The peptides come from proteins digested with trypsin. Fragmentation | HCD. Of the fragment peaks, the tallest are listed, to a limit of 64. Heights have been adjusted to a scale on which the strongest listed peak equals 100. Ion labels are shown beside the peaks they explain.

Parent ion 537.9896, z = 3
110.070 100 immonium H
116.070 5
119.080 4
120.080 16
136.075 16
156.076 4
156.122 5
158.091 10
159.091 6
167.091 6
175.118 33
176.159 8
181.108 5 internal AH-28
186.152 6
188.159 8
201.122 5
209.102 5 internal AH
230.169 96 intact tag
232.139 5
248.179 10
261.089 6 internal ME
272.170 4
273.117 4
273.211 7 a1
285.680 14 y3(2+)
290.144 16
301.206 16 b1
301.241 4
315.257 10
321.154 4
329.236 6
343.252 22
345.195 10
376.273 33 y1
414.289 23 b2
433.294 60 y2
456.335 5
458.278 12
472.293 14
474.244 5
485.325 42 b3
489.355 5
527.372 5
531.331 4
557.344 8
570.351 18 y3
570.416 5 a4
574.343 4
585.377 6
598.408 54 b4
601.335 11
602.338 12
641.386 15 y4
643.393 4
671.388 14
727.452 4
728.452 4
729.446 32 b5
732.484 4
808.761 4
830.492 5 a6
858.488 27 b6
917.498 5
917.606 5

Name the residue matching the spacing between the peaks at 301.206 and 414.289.
The distance between the peaks is 113.083, which fits the residue mass of leucine or isoleucine (L/I), 113.084.

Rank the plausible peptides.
{"[TMT6plex]-AIAIMEIAHGK[TMT6plex]": 0.99}

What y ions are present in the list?
y1, y2, y3 and y4.